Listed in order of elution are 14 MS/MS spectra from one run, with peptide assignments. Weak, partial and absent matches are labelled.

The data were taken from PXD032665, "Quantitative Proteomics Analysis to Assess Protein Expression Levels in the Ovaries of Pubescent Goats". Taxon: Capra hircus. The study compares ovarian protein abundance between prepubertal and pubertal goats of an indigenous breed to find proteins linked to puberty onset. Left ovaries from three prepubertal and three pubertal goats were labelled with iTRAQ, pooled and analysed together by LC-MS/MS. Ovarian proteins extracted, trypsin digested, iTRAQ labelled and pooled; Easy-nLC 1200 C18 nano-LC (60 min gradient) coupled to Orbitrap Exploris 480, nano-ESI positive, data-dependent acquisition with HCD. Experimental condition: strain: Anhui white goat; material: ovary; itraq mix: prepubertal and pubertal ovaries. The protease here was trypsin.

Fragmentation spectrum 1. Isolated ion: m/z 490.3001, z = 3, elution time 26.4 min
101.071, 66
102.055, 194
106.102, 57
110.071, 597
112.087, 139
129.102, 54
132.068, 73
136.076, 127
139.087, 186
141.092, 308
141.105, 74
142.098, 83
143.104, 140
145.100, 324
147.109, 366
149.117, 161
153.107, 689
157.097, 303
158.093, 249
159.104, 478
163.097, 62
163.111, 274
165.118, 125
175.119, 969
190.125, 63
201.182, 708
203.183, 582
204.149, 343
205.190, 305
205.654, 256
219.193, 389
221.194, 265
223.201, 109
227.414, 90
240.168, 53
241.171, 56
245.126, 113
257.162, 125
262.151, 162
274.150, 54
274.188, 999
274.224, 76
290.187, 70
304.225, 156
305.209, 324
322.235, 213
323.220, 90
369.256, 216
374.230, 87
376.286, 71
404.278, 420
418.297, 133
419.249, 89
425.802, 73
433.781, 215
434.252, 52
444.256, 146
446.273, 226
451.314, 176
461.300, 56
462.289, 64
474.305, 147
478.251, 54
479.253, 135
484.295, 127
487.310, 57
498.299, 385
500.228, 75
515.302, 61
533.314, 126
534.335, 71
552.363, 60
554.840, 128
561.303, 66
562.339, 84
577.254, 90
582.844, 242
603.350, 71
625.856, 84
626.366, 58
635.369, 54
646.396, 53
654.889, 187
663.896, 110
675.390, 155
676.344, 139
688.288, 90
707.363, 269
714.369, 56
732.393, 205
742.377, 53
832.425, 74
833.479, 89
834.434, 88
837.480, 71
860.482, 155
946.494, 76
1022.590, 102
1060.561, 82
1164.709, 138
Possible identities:
- [iTRAQ8plex]-K[iTRAQ8plex]EELVSR	very likely, 90%
Calculated mass: 1467.8871 Da; Precursor mass error: -5.8 ppm; Measured neutral mass: 1467.878 Da; Order taken from the database: none
Peaks accounted for: E immonium = 102.055, R-NH3 immonium = 112.087, y1-NH3 = 158.093, y1 = 175.119, y2-NH3 = 245.126, y2 = 262.151, b1++ = 369.256, b2++ = 433.781, y4 = 474.305, precursor-H2O+++ = 484.295, b3++ = 498.299, b4++ = 554.840, y5 = 603.350, y6-H2O = 714.369, y6 = 732.393

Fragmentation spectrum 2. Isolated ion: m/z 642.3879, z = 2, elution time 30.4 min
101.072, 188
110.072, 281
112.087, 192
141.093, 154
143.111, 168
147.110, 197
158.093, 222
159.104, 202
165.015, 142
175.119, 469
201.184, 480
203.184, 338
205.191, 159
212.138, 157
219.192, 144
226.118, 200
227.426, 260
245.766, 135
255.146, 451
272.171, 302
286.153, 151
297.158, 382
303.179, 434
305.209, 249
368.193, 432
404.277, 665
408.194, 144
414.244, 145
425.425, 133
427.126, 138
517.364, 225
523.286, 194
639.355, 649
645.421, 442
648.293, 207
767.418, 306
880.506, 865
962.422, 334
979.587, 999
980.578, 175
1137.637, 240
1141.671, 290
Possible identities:
- [iTRAQ8plex]-VLQPQAAPR	very likely, 90%
Calculated mass: 1282.7664 Da; Precursor mass error: -4.0 ppm; Measured neutral mass: 1282.761 Da; Order taken from the database: P4-Q5
Peaks accounted for: Q immonium = 101.072, R-NH3 immonium = 112.087, y1-NH3 = 158.093, y1 = 175.119, y2-NH3 = 255.146, y2 = 272.171, intact tag = 305.209, int(PQAA) = 368.193, b1 = 404.277, y4 = 414.244, b2 = 517.364, y6 = 639.355, b3 = 645.421, y7 = 767.418, y8 = 880.506

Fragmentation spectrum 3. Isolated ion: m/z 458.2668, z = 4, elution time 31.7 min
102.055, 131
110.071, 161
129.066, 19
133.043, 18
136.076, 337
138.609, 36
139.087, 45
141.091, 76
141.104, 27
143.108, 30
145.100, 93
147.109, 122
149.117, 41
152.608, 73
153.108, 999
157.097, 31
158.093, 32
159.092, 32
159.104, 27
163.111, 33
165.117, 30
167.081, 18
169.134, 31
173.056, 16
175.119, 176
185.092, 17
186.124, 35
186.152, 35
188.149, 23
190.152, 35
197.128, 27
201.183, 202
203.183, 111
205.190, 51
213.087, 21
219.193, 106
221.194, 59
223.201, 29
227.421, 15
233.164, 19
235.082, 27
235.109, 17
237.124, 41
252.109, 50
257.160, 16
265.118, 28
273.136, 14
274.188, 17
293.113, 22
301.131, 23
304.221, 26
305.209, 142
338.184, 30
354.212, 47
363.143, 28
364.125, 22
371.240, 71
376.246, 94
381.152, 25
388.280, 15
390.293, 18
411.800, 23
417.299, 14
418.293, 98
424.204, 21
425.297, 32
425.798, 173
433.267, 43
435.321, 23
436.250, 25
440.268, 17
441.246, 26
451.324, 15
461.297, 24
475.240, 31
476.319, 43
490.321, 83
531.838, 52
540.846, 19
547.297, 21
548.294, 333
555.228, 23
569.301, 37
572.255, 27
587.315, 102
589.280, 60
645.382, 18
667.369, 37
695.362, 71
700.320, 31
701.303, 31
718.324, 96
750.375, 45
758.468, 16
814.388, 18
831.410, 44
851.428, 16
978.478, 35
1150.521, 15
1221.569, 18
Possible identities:
- [iTRAQ8plex]-LK[iTRAQ8plex]ETYESPVR	near certain, 98%
Calculated mass: 1829.0508 Da; Precursor mass error: -6.9 ppm; Measured neutral mass: 1829.038 Da; Order taken from the database: E6-S7
Peaks accounted for: E immonium = 102.055, Y immonium = 136.076, y1-NH3 = 158.093, y1 = 175.119, y3++ = 186.124, y2-NH3 = 257.160, y2 = 274.188, y3-NH3 = 354.212, y3 = 371.240, b1 = 418.293, b2++ = 425.798, y4-H2O = 440.268, y4-NH3 = 441.246, b3++ = 490.321, b4-H2O++ = 531.838, b4++ = 540.846, y5-H2O = 569.301, y5 = 587.315, y6 = 750.375, y7 = 851.428

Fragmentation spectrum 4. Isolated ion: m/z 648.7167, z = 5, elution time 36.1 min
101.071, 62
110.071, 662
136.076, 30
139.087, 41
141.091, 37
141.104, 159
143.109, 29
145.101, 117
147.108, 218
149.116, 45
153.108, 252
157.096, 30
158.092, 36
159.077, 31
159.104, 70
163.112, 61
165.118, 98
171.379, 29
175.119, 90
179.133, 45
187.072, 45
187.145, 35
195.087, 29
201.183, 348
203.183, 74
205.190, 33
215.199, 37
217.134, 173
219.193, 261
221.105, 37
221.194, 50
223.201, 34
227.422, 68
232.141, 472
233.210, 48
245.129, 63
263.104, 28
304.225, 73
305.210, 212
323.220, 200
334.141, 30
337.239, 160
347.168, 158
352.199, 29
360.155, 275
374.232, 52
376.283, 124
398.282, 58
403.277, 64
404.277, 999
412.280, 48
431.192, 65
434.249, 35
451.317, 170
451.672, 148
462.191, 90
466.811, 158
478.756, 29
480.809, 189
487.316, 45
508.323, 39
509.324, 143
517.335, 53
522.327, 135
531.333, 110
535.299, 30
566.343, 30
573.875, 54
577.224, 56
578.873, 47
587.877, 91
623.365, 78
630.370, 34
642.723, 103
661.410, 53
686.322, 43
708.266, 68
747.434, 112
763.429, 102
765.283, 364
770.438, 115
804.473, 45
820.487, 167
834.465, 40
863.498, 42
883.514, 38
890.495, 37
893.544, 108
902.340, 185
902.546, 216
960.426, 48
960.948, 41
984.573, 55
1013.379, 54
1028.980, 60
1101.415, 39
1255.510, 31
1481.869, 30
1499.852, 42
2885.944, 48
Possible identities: unknown
Measured neutral mass: 3238.547 Da

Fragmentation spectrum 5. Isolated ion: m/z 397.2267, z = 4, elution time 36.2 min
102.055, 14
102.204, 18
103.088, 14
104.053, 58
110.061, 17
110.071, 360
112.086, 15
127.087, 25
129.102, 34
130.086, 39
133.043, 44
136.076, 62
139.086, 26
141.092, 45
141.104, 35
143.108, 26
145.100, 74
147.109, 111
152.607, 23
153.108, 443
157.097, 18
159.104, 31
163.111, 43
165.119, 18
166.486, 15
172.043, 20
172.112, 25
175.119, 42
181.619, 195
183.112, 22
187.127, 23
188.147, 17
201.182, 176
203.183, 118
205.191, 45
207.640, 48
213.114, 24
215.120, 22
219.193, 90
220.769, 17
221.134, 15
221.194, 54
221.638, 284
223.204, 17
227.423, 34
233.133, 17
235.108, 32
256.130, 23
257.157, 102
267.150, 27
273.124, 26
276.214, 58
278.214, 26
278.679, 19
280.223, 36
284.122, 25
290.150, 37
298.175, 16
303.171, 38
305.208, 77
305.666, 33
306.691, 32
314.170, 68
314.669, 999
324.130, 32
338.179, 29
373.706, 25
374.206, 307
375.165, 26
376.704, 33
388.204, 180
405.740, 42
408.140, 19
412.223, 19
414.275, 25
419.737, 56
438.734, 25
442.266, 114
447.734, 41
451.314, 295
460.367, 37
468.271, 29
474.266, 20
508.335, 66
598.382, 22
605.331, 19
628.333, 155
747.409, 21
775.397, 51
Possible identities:
- [iTRAQ8plex]-HADFFNVK[iTRAQ8plex]	toss-up, 40%
- anything else	toss-up, 60%
Measured neutral mass: 1584.878 Da
Peaks accounted for: H immonium = 110.071, b1++ = 221.638, b2++ = 257.157, intact tag = 305.208, b3-H2O++ = 305.666, b3++ = 314.669, b4++ = 388.204, a1 = 414.275, b1 = 442.266, y1 = 451.314, b3 = 628.333, b4 = 775.397

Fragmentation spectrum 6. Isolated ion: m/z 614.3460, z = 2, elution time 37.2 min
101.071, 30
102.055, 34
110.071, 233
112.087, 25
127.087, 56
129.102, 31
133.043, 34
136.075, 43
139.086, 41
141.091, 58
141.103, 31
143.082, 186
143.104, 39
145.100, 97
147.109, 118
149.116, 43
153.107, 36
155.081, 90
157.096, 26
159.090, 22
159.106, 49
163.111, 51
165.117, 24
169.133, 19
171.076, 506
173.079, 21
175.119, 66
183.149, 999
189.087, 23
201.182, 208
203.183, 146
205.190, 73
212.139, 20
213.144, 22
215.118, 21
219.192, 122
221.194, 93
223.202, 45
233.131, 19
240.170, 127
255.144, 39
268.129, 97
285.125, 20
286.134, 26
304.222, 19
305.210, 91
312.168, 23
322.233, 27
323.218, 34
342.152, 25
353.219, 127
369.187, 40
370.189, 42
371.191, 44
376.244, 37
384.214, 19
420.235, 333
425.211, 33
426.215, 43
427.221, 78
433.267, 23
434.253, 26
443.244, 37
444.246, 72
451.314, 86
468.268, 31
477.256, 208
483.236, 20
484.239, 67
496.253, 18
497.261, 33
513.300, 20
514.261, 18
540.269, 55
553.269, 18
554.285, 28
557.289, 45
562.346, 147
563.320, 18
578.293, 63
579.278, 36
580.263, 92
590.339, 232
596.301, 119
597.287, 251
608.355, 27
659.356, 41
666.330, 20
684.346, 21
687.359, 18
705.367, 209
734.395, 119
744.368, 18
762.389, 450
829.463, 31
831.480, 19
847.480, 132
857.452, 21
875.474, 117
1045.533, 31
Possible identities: unassigned
Measured neutral mass: 1226.677 Da

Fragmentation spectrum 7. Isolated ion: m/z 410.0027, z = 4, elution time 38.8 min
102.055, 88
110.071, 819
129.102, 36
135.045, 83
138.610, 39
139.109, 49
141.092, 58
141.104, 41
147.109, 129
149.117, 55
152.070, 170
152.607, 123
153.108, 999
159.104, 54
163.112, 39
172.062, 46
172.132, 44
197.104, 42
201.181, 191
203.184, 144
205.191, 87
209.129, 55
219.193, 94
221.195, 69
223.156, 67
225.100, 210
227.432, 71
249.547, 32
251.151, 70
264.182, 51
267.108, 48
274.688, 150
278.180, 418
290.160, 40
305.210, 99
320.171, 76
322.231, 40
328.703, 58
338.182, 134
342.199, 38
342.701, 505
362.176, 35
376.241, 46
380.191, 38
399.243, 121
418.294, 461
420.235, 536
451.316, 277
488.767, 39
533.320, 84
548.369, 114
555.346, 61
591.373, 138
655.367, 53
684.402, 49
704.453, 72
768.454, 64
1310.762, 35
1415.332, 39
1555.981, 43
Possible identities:
- [iTRAQ8plex]-LHELFLEK[iTRAQ8plex]	likely, 65%
- anything else	long shot, 35%
Measured neutral mass: 1635.982 Da
Peaks accounted for: E immonium = 102.055, H immonium = 110.071, b2++ = 278.180, intact tag = 305.210, b3++ = 342.701, int(HEL) = 380.191, b4++ = 399.243, b1 = 418.294, y1 = 451.316

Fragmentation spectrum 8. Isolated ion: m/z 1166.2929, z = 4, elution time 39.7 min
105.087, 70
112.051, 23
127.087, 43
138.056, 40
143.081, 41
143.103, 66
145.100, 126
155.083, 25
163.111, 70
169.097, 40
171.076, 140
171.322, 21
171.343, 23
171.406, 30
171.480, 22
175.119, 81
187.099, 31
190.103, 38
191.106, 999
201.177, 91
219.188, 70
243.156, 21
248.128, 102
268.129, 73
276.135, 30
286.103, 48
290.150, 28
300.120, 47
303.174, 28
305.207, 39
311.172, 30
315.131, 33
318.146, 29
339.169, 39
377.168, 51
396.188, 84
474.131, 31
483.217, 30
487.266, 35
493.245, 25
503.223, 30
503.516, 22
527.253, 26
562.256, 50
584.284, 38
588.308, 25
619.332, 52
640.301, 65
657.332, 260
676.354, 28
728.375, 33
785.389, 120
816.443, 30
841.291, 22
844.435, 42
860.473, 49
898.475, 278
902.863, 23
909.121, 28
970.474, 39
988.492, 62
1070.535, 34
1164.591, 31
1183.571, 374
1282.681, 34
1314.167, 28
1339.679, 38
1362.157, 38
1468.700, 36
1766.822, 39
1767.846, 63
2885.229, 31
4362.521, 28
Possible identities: unknown
Measured neutral mass: 4661.142 Da

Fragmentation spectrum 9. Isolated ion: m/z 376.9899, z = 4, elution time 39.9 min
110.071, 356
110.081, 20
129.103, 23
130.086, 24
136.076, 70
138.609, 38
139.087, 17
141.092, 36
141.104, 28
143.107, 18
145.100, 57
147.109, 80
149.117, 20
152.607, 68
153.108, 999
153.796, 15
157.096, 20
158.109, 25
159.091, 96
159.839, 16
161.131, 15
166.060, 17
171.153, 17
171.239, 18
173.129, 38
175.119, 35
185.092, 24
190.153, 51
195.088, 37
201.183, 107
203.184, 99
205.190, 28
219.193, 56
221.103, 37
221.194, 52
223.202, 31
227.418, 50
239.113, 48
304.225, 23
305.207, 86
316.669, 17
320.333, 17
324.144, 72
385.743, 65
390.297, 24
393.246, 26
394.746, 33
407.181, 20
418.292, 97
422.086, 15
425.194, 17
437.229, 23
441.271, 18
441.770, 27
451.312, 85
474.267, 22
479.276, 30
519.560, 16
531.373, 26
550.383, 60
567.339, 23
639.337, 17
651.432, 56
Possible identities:
- [iTRAQ8plex]-ILWHTVK[iTRAQ8plex]	very likely, 85%
- anything else	long shot, 15%
Calculated mass: 1503.9387 Da; Precursor mass error: -5.4 ppm; Measured neutral mass: 1503.930 Da; Order taken from the database: none
Peaks accounted for: H immonium = 110.071, W immonium = 159.091, intact tag = 305.207, y4-H2O++ = 385.743, a1 = 390.297, y4++ = 394.746, b1 = 418.292, y1 = 451.312, y5-NH3++ = 479.276, b2 = 531.373, y2 = 550.383, y3 = 651.432

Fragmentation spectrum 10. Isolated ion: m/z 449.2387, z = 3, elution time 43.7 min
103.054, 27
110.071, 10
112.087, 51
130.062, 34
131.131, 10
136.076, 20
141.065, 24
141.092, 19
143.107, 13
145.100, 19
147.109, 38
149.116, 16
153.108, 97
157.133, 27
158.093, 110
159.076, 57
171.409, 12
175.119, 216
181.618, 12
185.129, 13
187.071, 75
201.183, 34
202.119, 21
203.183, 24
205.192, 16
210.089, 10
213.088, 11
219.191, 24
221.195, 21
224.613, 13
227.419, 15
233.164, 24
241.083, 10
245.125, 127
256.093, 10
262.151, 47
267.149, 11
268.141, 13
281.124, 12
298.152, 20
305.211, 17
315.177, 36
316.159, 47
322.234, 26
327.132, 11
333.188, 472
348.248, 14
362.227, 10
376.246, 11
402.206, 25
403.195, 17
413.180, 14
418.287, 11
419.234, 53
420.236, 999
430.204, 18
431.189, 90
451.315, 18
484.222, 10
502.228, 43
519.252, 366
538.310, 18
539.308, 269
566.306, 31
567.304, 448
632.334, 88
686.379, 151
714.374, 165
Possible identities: unknown
Measured neutral mass: 1344.694 Da

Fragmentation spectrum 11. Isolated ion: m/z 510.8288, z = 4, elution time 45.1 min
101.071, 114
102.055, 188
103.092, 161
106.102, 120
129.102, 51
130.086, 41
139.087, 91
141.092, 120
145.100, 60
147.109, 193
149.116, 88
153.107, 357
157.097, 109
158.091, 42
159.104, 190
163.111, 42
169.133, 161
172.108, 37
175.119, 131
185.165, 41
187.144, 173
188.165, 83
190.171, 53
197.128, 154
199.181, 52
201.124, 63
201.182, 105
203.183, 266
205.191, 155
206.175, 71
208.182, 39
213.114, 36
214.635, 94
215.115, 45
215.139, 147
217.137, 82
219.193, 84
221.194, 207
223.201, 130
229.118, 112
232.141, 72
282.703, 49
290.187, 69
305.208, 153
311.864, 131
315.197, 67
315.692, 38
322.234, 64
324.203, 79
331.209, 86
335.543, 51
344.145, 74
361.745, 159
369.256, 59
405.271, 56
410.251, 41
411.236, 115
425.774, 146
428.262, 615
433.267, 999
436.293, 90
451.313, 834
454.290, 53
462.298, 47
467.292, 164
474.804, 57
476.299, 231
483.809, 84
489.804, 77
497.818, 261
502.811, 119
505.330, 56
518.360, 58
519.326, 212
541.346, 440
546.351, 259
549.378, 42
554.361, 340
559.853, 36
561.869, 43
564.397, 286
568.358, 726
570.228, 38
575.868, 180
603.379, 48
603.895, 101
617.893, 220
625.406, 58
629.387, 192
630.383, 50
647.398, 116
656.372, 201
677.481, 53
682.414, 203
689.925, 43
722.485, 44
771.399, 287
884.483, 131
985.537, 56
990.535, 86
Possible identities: no reliable match
Measured neutral mass: 2039.286 Da

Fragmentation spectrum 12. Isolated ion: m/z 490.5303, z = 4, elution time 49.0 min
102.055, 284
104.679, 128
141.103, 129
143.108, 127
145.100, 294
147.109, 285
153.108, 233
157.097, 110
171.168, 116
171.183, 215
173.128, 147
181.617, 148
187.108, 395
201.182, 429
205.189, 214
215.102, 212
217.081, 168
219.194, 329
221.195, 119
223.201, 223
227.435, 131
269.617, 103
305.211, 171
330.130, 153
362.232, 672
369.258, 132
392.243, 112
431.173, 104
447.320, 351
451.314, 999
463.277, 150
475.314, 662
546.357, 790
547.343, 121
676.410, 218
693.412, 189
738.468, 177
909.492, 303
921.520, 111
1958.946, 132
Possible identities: no peptide assigned
Measured neutral mass: 1958.092 Da

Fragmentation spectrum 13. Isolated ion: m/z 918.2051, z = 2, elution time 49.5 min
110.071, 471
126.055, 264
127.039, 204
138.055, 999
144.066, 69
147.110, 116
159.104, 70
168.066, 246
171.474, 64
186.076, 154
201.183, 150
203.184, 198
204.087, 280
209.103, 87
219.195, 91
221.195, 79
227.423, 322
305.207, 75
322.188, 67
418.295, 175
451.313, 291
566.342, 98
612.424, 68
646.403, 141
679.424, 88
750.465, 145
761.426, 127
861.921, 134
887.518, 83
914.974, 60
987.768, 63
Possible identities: unassigned
Measured neutral mass: 1834.396 Da

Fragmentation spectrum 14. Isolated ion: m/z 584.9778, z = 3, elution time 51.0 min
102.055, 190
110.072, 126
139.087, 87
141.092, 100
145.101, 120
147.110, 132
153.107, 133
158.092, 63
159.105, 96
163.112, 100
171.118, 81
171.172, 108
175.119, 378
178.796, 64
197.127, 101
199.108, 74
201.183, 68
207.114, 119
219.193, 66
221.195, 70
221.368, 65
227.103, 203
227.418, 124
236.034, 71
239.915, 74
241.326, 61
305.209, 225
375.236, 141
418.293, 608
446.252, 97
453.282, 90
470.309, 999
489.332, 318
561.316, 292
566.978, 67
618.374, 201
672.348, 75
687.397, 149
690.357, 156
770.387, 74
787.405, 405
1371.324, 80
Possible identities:
- [iTRAQ8plex]-IAESFNPEWSLR	near certain, 99%
Calculated mass: 1751.9149 Da; Precursor mass error: -1.9 ppm; Measured neutral mass: 1751.912 Da; Order taken from the database: S4-N6, S10-L11
Peaks accounted for: E immonium = 102.055, y1-NH3 = 158.092, y1 = 175.119, int(PE-CO) = 199.108, int(PE) = 227.103, y3 = 375.236, b1 = 418.293, b2 = 489.332, y4 = 561.316, b3 = 618.374, y5-H2O = 672.348, b4-H2O = 687.397, y5 = 690.357, y6-NH3 = 770.387, y6 = 787.405